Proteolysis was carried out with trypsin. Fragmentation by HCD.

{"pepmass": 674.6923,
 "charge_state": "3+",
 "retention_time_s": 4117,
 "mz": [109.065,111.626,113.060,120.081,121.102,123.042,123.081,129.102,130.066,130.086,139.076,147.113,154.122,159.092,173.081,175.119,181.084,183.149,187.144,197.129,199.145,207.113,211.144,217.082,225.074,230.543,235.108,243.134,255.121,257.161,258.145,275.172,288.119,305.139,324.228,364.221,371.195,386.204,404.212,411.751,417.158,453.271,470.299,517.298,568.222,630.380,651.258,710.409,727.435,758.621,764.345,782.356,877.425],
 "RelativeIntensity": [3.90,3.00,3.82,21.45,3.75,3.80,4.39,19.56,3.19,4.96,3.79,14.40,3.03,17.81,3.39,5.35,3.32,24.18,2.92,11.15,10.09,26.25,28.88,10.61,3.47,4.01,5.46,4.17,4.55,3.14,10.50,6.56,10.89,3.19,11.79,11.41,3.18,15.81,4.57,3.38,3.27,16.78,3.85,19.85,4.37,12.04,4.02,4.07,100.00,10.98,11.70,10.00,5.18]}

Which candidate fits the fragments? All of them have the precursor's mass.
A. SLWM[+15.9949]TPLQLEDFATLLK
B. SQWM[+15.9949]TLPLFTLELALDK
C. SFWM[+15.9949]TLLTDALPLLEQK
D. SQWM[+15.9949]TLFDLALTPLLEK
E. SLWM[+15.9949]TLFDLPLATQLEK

Option C, SFWM[+15.9949]TLLTDALPLLEQK.

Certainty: 99%
Ion assignments:
m/z 727.435: y6
m/z 211.144: internal-LP
m/z 207.113: a2
m/z 183.149: internal-LP-28
m/z 120.081: immonium F
m/z 517.298: y4
m/z 129.102: y1-18
m/z 159.092: immonium W
m/z 453.271: internal-PLLE
m/z 386.204: y3-18
m/z 147.113: y1
m/z 630.380: y5
m/z 324.228: internal-LPL
m/z 764.345: b6-18
m/z 364.221: y6^2
m/z 288.119: internal-TDA
m/z 217.082: internal-TD
m/z 258.145: y2-17
m/z 782.356: b6
m/z 275.172: y2
m/z 235.108: b2
m/z 877.425: b7-18
m/z 130.086: y1-17
m/z 404.212: y3
m/z 568.222: b4
m/z 243.134: internal-LE
m/z 710.409: y6-17
m/z 651.258: b5-18
m/z 371.195: internal-LEQ
m/z 257.161: y2-18